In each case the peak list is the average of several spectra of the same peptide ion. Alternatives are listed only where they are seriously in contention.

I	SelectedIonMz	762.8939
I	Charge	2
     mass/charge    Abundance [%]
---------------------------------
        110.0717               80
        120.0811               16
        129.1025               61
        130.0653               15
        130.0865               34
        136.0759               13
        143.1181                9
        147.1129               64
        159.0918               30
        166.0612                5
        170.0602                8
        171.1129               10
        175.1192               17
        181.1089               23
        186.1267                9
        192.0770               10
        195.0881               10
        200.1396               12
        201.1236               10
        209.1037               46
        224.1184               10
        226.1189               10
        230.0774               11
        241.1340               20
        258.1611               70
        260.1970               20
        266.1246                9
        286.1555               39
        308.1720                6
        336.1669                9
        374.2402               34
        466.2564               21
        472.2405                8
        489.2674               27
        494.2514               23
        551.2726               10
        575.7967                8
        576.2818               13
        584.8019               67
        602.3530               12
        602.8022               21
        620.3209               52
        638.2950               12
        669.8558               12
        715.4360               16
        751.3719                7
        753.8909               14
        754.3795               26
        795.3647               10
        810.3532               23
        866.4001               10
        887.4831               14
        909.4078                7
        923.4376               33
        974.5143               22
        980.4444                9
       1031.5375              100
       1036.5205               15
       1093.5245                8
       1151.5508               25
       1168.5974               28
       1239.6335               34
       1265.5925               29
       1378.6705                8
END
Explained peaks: 1031.54 [y10+] | 110.07 [Imm-H] | 258.16 [a2+] | 584.80 [y11++] | 147.11 [y1+] | 129.10 [y1-H2O+] | 620.32 [y12++] | 209.10 [int AH] | 286.16 [b2+] | 374.24 [y3+] | 1239.63 [y12+] | 130.09 [y1-NH3+] | 923.44 [b9+] | 159.09 [Imm-W] | 1265.59 [b12+] | 1168.60 [y11+] | 489.27 [y4+] | 754.38 [prec-NH3++] | 1151.55 [b11+] | 181.11 [int AH-CO] | 494.25 [b4+] | 810.35 [b8+] | 974.51 [y9+] | 466.26 [a4+] | 260.20 [y2+] | 715.44 [y6+] | 1036.52 [b10+] | 753.89 [prec-H2O++] | 887.48 [y8+] | 576.28 [b11++] | 602.35 [y5+] | 669.86 [y13++] | 230.08 [int DN] | 551.27 [b5+] | 171.11 [int VA] | 195.09 [int HG] | 143.12 [int VA-CO] | 266.12 [int AHG] | 1378.67 [b13+] | 472.24 [y4-NH3+] | 575.80 [y11-H2O++] | 308.17 [int VAH]
Peptide call: WVAHGSGDIIDNIK (99%)
Formula: C68H105N19O21; Calculated monoisotopic mass: 1523.7732 Da; Intensity explained: 83%; Bond coverage: 12 of 13; From protein: Uncharacterized tRNA/rRNA methyltransferase LasT (lasT, P37005); Protein positions: 46-59; Taxon: Escherichia coli

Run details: Biological source: Escherichia coli. Method used for fragmentation: HCD.